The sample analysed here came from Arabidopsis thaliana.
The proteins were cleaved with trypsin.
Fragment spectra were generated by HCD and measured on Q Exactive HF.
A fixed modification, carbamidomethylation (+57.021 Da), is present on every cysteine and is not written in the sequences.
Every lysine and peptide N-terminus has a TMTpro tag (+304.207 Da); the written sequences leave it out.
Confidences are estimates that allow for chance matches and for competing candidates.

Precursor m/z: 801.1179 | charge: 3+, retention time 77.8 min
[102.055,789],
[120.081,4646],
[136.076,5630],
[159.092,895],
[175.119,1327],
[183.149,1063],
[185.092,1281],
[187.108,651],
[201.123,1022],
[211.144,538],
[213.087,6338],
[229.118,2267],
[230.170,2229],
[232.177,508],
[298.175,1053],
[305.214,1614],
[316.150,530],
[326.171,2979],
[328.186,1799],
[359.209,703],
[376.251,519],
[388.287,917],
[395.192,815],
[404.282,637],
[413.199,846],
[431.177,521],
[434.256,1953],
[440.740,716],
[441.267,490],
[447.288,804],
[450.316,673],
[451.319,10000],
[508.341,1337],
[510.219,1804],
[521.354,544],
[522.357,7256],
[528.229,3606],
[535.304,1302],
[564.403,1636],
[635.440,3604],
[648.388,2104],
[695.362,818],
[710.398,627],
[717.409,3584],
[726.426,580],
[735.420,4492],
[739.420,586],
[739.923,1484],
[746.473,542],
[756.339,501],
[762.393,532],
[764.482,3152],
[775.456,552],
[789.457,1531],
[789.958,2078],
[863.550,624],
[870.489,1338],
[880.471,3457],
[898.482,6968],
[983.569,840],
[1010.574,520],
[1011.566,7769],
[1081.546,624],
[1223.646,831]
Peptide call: ETLSYLPDLSDVELAK
Conf.: 0.99
Modifications: only the fixed ones; Elemental formula: C96[13C]14H179N19[15N]4O35; Monoisotopic mass: 2400.3285 Da; Precursor mass error: +1.4 ppm; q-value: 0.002; Order not fixed by the main ion series: P7-D8, L9-D11
Fragment annotation:
[102.055,789] Imm-E,
[120.081,4646] n/a,
[136.076,5630] Imm-Y,
[159.092,895] n/a,
[175.119,1327] n/a,
[183.149,1063] int(LP-CO),
[185.092,1281] int(PD-CO),
[187.108,651] n/a,
[201.123,1022] int(LS),
[211.144,538] int(LP),
[213.087,6338] int(PD),
[229.118,2267] int(DL),
[230.170,2229] n/a,
[232.177,508] n/a,
[298.175,1053] n/a,
[305.214,1614] tag ion,
[316.150,530] int(DLS),
[326.171,2979] int(LPD),
[328.186,1799] n/a,
[359.209,703] n/a,
[376.251,519] n/a,
[388.287,917] n/a,
[395.192,815] n/a,
[404.282,637] n/a,
[413.199,846] n/a,
[431.177,521] int(DLSD),
[434.256,1953] b(1),
[440.740,716] n/a,
[441.267,490] n/a,
[447.288,804] n/a,
[450.316,673] n/a,
[451.319,10000] y(1),
[508.341,1337] n/a,
[510.219,1804] n/a,
[521.354,544] n/a,
[522.357,7256] y(2),
[528.229,3606] int(PDLSD),
[535.304,1302] b(2),
[564.403,1636] n/a,
[635.440,3604] y(3),
[648.388,2104] b(3),
[695.362,818] n/a,
[710.398,627] n/a,
[717.409,3584] b(4)-H2O,
[726.426,580] n/a,
[735.420,4492] b(4),
[739.420,586] n/a,
[739.923,1484] n/a,
[746.473,542] y(4)-H2O,
[756.339,501] n/a,
[762.393,532] n/a,
[764.482,3152] y(4),
[775.456,552] n/a,
[789.457,1531] n/a,
[789.958,2078] n/a,
[863.550,624] y(5),
[870.489,1338] a(5),
[880.471,3457] b(5)-H2O,
[898.482,6968] b(5),
[983.569,840] a(6),
[1010.574,520] n/a,
[1011.566,7769] b(6),
[1081.546,624] n/a,
[1223.646,831] b(8)